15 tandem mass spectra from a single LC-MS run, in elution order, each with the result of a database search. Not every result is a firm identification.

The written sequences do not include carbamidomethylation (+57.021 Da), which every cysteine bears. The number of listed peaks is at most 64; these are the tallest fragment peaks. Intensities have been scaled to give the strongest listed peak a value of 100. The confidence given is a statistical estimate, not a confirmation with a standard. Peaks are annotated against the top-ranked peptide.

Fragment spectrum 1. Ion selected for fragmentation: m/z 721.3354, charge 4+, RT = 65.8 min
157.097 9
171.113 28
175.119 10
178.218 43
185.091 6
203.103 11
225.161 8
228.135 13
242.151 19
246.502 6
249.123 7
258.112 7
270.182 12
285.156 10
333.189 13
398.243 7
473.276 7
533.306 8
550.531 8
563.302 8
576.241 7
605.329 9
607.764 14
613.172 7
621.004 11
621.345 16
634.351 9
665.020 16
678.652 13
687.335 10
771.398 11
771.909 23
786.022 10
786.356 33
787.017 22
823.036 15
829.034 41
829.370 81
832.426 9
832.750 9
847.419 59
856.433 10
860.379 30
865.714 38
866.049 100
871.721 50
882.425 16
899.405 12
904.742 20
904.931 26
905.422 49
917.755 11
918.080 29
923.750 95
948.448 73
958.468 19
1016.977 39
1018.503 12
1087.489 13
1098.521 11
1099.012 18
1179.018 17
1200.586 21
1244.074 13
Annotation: 175.119 = y1, 333.189 = y3, 533.306 = y5, 634.351 = y6, 847.419 = y15(2+), 904.931 = y16(2+), 948.448 = y17(2+), 1016.977 = y18(2+), 1098.521 = y19(2+), 786.022 = y20(3+), 829.034 = y21(3+), 871.721 = y22(3+), 904.742 = y23(3+), 923.750 = y24(3+), 171.113 = b2, 270.182 = b3, 398.243 = b4, 285.156 = int(GVQ), 829.370 = y21(3+) 13C
Best hit: LGVQECYHSN(+0.98)GQSYRGTYFTTVTGR [0.98]
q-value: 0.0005
Observed mass: 2881.312 Da

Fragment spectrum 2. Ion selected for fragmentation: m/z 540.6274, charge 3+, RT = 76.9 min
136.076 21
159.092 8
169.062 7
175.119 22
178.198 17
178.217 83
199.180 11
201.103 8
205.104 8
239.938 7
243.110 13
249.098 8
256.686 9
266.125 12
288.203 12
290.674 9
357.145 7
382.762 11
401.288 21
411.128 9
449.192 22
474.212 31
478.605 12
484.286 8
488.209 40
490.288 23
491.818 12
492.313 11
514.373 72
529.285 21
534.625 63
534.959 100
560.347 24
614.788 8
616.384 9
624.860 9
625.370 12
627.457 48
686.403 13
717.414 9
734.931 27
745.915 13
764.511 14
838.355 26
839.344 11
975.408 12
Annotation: 175.119 = y1, 288.203 = y2, 401.288 = y3, 514.373 = y4, 627.457 = y5, 764.511 = y6, 382.762 = y6(2+), 491.818 = y8(2+), 560.347 = y9(2+), 624.860 = y10(2+), 717.414 = y12(2+), 478.605 = y12(3+), 745.915 = y13(2+), 169.062 = b2-H2O, 838.355 = b8-H2O, 839.344 = b8-NH3, 975.408 = b9-H2O, 488.209 = b9-H2O(2+), 534.625 = parent-H2O(3+), 534.959 = parent-NH3(3+), 243.110 = int(GGQ)
Best hit: EGGQEHFAHLLILR [0.99]
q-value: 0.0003
Observed mass: 1618.860 Da
Peptide ends: one end was not made by the enzyme

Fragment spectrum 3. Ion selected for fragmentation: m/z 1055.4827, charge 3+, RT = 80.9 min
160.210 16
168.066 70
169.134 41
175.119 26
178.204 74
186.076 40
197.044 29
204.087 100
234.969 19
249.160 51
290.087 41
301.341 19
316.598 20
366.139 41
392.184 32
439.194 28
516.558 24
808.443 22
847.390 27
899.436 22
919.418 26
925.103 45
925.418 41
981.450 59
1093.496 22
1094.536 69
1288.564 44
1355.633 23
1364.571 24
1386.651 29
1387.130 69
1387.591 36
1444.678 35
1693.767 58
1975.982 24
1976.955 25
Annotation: 175.119 = y1, 981.450 = y7, 1094.536 = y8, 1693.767 = y13, 847.390 = y13(2+), 1288.564 = y21(2+), 392.184 = b3, 249.160 = a2
Best hit: IYDPVCGTDGKTYPNECVLCFENQKR selected as M+1 [0.60]; or something else [0.40]
Observed mass: 3163.426 Da (M+1 peak)

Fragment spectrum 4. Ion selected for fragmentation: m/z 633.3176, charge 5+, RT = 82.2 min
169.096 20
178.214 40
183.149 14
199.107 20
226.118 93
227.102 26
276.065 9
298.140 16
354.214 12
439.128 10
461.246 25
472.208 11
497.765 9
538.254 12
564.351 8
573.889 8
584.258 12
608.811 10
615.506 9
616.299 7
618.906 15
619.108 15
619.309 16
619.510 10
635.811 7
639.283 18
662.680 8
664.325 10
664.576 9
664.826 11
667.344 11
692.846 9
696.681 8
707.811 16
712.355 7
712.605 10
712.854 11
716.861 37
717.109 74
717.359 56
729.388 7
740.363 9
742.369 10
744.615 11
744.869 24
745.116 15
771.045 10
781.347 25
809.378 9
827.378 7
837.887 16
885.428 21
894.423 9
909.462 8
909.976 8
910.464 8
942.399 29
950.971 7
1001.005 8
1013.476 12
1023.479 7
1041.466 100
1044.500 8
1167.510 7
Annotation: 639.283 = y11(2+), 707.811 = y12(2+), 472.208 = y12(3+), 781.347 = y13(2+), 837.887 = y14(2+), 894.423 = y15(2+), 950.971 = y16(2+), 667.344 = y17(3+), 771.045 = y20(3+), 885.428 = y23(3+), 618.906 = y27(5+), 169.096 = b2, 298.140 = b3, 538.254 = b10(2+), 619.108 = y27(5+) 13C, 619.309 = y27(5+) 13C2, 619.510 = y27(5+) 13C3
Best hit: APEPINTQSHSVLILFHSDNSGENRGWR selected as M+1 [0.90]
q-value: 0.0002
Observed mass: 3161.552 Da (M+1 peak)

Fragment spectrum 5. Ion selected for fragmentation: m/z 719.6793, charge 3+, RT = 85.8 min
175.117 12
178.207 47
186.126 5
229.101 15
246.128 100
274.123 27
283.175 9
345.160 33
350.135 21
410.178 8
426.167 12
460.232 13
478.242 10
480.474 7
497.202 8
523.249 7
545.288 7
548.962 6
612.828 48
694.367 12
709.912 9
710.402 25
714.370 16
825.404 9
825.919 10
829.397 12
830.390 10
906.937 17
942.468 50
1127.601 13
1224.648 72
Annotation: 175.117 = y1, 478.242 = y3, 714.370 = y5, 829.397 = y6, 942.468 = y7, 1127.601 = y9, 1224.648 = y10, 612.828 = y10(2+), 694.367 = y11(2+), 825.404 = y13(2+), 906.937 = y14(2+), 274.123 = b2, 345.160 = b3, 460.232 = y3-H2O, 246.128 = a2, 283.175 = int(PGK), 350.135 = int(AYD), 426.167 = int(YDF), 497.202 = int(AYDF)
Best hit: CLAYDFYPGKIDVHW(+15.99)TR [0.70]; or something else [0.30]
Observed mass: 2156.016 Da

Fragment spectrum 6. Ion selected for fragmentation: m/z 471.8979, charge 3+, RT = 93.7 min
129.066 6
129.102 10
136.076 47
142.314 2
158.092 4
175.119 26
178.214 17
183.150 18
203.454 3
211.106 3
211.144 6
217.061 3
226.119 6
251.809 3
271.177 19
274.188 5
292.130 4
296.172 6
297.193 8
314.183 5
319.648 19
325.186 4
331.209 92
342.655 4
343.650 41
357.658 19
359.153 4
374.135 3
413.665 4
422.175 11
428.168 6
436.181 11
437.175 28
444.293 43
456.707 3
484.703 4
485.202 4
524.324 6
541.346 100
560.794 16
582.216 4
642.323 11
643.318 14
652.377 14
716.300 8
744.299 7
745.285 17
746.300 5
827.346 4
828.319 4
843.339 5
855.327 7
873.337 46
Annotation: 175.119 = y1, 274.188 = y2, 331.209 = y3, 444.293 = y4, 541.346 = y5, 271.177 = y5(2+), 643.318 = y11(2+), 129.066 = b2, 292.130 = b3, 873.337 = b8, 158.092 = y1-NH3, 314.183 = y3-NH3, 524.324 = y5-NH3, 855.327 = b8-H2O, 183.150 = int(PL-CO), 211.144 = int(PL), 582.216 = int(PLSME(+23.96)), 136.076 = imm. Y
Best hit: GAYPLSMEPIGVR plus an aluminium ion in place of three protons (+23.958 Da), site not determined [0.90]
Observed mass: 1412.672 Da

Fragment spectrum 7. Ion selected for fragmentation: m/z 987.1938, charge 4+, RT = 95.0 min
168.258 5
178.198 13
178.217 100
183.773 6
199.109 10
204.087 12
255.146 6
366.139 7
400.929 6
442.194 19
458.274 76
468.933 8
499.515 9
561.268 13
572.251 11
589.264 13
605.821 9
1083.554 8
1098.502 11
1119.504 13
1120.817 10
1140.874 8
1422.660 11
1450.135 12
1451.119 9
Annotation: 458.274 = y4, 1422.660 = y12, 1119.504 = y29(3+), 199.109 = b2, 442.194 = b4, 589.264 = b5, 561.268 = a5
Best hit: TPENFPNAGLTM(+15.99)NYCRNPDADKGPWCFTTDPSVR selected as M+1 [0.45]; or TPENFPNAGLTMNYCRNPDADKGPW(+15.99)CFTTDPSVR selected as M+1 [0.05]; or something else [0.50]
The doubt is over which residue is modified.
Observed mass: 3944.746 Da (M+1 peak)

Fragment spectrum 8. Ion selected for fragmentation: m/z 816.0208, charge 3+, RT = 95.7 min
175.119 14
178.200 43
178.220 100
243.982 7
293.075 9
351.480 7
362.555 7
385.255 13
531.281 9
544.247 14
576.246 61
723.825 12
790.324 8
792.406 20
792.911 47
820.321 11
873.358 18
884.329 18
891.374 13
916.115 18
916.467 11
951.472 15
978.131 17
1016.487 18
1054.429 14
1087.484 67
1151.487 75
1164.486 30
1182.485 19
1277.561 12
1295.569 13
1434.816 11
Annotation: 175.119 = y1, 884.329 = y7, 1054.429 = y9, 1151.487 = y10, 576.246 = y10(2+), 790.324 = b7, 891.374 = b8, 1182.485 = b11, 1295.569 = b12, 1087.484 = y10-CH4SO, 544.247 = y10-CH4SO(2+), 873.358 = b8-H2O, 1164.486 = b11-H2O, 1277.561 = b12-H2O
Best hit: MHSVN(+0.98)GYTFGSLPGLSM(+15.99)CAEDR [0.80]; or something else [0.20]
Observed mass: 2445.041 Da

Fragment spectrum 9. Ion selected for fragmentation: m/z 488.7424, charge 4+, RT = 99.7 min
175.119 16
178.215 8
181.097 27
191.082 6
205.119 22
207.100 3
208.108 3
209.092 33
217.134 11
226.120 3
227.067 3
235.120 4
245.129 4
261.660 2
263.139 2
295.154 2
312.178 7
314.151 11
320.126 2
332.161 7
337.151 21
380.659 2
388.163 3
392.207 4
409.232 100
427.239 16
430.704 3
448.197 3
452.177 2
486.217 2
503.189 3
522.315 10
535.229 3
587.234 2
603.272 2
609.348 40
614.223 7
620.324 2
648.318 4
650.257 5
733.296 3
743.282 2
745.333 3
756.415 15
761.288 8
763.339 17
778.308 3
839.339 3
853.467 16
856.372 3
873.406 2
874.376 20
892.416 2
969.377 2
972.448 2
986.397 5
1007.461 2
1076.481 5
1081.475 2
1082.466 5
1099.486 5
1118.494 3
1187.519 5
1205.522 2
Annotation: 175.119 = y1, 312.178 = y2, 409.232 = y3, 205.119 = y3(2+), 522.315 = y4, 261.660 = y4(2+), 609.348 = y5, 756.415 = y6, 853.467 = y7, 427.239 = y7(2+), 209.092 = b2, 337.151 = b3, 452.177 = b4, 839.339 = b7, 986.397 = b8, 1099.486 = b9, 295.154 = y2-NH3, 392.207 = y3-NH3, 191.082 = b2-H2O, 320.126 = b3-NH3, 969.377 = b8-NH3, 1081.475 = b9-H2O, 1082.466 = b9-NH3, 181.097 = a2, 217.134 = int(PF-CO), 226.120 = int(PQ), 235.120 = int(PH), 245.129 = int(PF), 314.151 = int(PFS-H2O), 332.161 = int(PFS), 388.163 = int(SYH), 448.197 = int(YHF), 503.189 = int(DSYH), 535.229 = int(SYHF)
Best hit: (-18.01)-EPQDSYHFLPFSLPHR [0.70]; or something else [0.30]
Observed mass: 1950.940 Da

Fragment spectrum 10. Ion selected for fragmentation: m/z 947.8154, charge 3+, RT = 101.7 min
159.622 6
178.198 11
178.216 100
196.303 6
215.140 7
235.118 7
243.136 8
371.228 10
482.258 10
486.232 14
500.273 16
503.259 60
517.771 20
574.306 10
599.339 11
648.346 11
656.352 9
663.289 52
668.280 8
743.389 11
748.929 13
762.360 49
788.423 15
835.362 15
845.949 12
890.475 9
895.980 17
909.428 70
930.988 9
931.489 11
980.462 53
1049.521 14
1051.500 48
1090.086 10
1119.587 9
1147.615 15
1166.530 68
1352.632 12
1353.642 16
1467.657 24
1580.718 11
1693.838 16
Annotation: 503.259 = y5, 663.289 = y6, 762.360 = y7, 909.428 = y8, 980.462 = y9, 1051.500 = y10, 1166.530 = y11, 1352.632 = y13, 1467.657 = y14, 1580.718 = y15, 1693.838 = y16, 1049.521 = y20(2+), 243.136 = b2, 371.228 = b3, 500.273 = b4, 599.339 = b5, 656.352 = b6, 743.389 = b7, 517.771 = b10(2+), 1147.615 = b11, 574.306 = b11(2+), 788.423 = b15(2+), 930.988 = b18(2+), 486.232 = y5-NH3, 482.258 = b4-H2O, 215.140 = a2, 235.118 = int(PH), 931.489 = b18(2+) 13C, 1353.642 = y13 13C
Best hit: LEKEVGSPHGIILDSVDAAFVCPGSSR selected as M+1 [0.99]
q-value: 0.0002
Observed mass: 2840.424 Da (M+1 peak)

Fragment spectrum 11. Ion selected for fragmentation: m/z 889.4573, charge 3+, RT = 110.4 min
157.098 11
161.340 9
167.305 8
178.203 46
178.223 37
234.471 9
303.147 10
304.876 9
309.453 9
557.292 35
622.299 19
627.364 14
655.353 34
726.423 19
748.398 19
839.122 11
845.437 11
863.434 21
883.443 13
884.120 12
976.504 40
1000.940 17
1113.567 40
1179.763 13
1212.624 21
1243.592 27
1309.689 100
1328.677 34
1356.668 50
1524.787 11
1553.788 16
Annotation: 748.398 = y6, 863.434 = y7, 976.504 = y8, 1113.567 = y9, 557.292 = y9(2+), 1212.624 = y10, 1309.689 = y11, 655.353 = y11(2+), 627.364 = b6, 726.423 = b7, 1243.592 = b12, 622.299 = b12(2+), 1356.668 = b13, 845.437 = b16(2+), 1328.677 = a13, 883.443 = parent-NH3(3+), 157.098 = int(VG)
Best hit: GSRNIVVGCENGLPVHLDESIFRP selected as M+1 [0.90]
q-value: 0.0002
Observed mass: 2665.350 Da (M+1 peak)

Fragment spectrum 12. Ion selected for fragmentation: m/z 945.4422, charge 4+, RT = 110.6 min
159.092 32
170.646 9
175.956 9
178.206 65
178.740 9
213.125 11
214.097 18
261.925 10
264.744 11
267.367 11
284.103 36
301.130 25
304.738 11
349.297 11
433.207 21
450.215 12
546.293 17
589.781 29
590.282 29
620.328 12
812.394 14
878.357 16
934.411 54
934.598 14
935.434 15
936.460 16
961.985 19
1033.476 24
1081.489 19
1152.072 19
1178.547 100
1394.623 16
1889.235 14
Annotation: 433.207 = y4, 546.293 = y5, 1081.489 = y9, 1178.547 = y10, 589.781 = y10(2+), 301.130 = b2, 284.103 = b2-NH3, 159.092 = imm. W, 590.282 = y10(2+) 13C
Best hit: WNPYKQGFGNIATNTDGKNYCGLPGEYWLGNDK selected as M+1 [0.60]; or something else [0.40]
Observed mass: 3777.740 Da (M+1 peak)

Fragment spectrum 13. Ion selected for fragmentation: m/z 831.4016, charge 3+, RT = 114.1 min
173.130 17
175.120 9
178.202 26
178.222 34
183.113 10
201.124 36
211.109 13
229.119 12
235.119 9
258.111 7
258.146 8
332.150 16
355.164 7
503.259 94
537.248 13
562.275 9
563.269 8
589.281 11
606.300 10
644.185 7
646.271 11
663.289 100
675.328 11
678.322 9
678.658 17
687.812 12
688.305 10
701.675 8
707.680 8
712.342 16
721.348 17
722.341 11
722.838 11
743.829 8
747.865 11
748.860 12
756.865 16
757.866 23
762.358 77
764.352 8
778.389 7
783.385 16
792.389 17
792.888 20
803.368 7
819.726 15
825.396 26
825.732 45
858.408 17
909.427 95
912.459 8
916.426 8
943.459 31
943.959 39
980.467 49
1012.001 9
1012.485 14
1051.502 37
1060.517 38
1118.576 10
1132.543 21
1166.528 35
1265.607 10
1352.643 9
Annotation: none made
Best hit: no confident match
Observed mass: 2491.183 Da

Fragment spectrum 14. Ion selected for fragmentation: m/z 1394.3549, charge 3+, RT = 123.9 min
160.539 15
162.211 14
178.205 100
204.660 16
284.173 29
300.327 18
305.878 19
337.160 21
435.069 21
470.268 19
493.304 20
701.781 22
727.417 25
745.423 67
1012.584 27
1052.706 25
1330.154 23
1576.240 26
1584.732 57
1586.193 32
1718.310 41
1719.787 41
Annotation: 284.173 = y2, 1584.732 = y28(2+), 1718.310 = y31(2+), 745.423 = b6, 1012.584 = b9, 727.417 = b6-H2O
Best hit: LLQDKFPGIPSPLDAAVECHRGECQAEGILFFQGDHK selected as M+1 [0.60]; or something else [0.40]
Observed mass: 4180.043 Da (M+1 peak)

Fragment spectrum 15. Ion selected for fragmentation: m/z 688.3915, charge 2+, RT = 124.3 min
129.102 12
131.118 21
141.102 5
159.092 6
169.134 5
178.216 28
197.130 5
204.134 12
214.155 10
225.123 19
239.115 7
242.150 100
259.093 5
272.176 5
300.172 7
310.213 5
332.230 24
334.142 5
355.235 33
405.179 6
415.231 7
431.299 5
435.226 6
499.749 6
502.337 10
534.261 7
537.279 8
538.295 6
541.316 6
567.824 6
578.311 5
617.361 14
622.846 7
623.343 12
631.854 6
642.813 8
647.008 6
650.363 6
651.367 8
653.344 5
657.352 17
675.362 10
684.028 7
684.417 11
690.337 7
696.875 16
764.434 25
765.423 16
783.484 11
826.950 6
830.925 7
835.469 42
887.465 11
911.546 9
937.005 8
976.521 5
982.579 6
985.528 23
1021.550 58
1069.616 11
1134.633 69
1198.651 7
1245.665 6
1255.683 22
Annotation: 204.134 = y2, 332.230 = y3, 431.299 = y4, 502.337 = y5, 617.361 = y6, 764.434 = y7, 835.469 = y8, 1021.550 = y9, 1134.633 = y10, 567.824 = y10(2+), 631.854 = y11(2+), 242.150 = b2, 355.235 = b3, 541.316 = b4, 129.102 = y1-H2O, 1245.665 = y11-NH3, 622.846 = y11-H2O(2+), 623.343 = y11-NH3(2+), 225.123 = b2-NH3, 578.311 = b10-NH3(2+), 214.155 = a2, 272.176 = int(LW-CO), 300.172 = int(LW), 334.142 = int(AFD), 405.179 = int(AFDA), 159.092 = imm. W
Best hit: IQLWAFDAVKGK [0.99]
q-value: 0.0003
Observed mass: 1374.768 Da
Peptide ends: one end was not made by the enzyme

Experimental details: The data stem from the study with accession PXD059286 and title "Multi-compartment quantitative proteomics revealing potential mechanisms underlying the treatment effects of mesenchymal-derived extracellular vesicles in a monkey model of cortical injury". Species sampled: Macaca mulatta. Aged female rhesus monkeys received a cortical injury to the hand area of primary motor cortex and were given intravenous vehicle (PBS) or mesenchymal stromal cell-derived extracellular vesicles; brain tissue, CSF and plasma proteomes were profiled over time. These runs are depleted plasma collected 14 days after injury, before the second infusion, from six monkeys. Enzyme: trypsin. Spectra were recorded on Orbitrap Fusion Lumos using HCD fragmentation.